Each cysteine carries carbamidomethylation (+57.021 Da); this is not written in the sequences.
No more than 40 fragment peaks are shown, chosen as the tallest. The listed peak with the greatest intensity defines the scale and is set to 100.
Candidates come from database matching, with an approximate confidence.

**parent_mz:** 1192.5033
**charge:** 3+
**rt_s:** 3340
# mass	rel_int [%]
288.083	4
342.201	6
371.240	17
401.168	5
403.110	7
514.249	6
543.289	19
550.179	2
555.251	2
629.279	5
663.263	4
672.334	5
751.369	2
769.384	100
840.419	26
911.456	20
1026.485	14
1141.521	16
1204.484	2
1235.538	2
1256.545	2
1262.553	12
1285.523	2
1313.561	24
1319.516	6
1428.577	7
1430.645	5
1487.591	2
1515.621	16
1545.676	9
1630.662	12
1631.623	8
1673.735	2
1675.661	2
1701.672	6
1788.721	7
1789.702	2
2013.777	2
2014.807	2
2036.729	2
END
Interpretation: LLDGDDFSQDRPADQNSADSDGDDDAAPEGDRPV
Confidence: 99%
Not ruled out: none
Molecular formula: C143H215N43O65
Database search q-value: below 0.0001
Residues whose order the peaks leave open: L1-D3, G4-D5, F7-D10, P12-A13, G30-D31, R32-V34
Matched peaks: internal DGD = 288.083; b3 = 342.201; y3 = 371.240; internal LDGD = 401.168; internal DGDD = 403.110; b5 = 514.249; y5 = 543.289; internal PEGDR = 555.251; b6 = 629.279; y6 = 672.334; y7-18 = 751.369; y7 = 769.384; y8 = 840.419; y9 = 911.456; y10 = 1026.485; y11 = 1141.521; y24^2 = 1235.538; y12 = 1256.545; b11 = 1262.553; y13 = 1313.561; y14 = 1428.577; b13 = 1430.645; y15 = 1515.621; b14 = 1545.676; y16 = 1630.662; b15 = 1673.735; y17 = 1701.672; y18 = 1788.721; y20-17 = 2013.777

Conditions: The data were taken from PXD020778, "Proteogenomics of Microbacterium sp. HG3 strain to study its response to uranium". The specimen is from Microbacterium sp. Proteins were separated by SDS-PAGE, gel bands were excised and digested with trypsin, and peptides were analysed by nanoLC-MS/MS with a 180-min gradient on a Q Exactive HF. The sample: strain: HG3. The proteins were cleaved with trypsin. What were the spectra measured on? Q Exactive HF.